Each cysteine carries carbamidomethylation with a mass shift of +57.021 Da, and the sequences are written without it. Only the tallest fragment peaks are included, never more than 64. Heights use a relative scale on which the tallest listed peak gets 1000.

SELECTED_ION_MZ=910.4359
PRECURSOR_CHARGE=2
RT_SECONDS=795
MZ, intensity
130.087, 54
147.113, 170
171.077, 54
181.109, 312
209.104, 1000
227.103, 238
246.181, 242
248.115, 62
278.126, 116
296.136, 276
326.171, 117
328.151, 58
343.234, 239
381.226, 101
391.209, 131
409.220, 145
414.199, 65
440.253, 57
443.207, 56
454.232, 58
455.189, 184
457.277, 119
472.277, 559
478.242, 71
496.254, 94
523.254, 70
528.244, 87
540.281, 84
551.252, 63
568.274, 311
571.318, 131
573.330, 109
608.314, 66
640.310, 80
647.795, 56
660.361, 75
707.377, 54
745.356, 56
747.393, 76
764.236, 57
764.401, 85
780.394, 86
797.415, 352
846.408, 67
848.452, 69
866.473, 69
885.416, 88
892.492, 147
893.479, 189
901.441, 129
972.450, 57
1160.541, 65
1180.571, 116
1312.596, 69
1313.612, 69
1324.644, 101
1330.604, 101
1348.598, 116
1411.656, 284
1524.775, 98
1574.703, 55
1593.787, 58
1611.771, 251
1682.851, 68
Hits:
- HASISGSSASSTSSTPEVK, 0.99
Chemical formula: C73H122N22O32
Calculated monoisotopic mass: 1818.8595 Da
Error: -1.3 ppm
Matched intensity: 64%
Bond coverage: 13 of 18
Source protein: Arf-GAP domain and FG repeat-containing protein 1 (AGFG1, P52594)
Protein positions: 140-158
Species: Homo sapiens
Neutral mass: 1818.857 Da
Residues the ladder does not order: H1-A2, G6-S7, S8-S10, P16-E17
Peak annotations: 209.104 = b2; 472.277 = y4; 181.109 = a2; 1411.656 = y15; 296.136 = b3; 1611.771 = y17; 246.181 = y2; 227.103 = internal-PE; 147.113 = y1; 409.220 = b4; 391.209 = b4-H2O; 901.441 = precursor-H2O++; 326.171 = internal-PEV; 1180.571 = y12; 278.126 = b3-H2O; 1348.598 = b15; 573.330 = y5; 1324.644 = y14; 1330.604 = b15-H2O; 381.226 = a4; 496.254 = b5; 885.416 = b10; 528.244 = b12-H2O++; 640.310 = b7; 747.393 = y7; 660.361 = y6; 478.242 = b5-H2O; 848.452 = y8; 1593.787 = y17-H2O; 328.151 = internal-TPE; 972.450 = b11; 443.207 = b10++; 1574.703 = b17; 130.087 = y1-NH3

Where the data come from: The specimen is from Homo sapiens. Sample details: clinical group: histologically normal; time: adult; material: monocytes; extract: basic reversed-phase peptide fractionation; method: basic reversed-phase fractionation, LTQ Orbitrap Elite; fraction: 15. Fragmentation was done with HCD.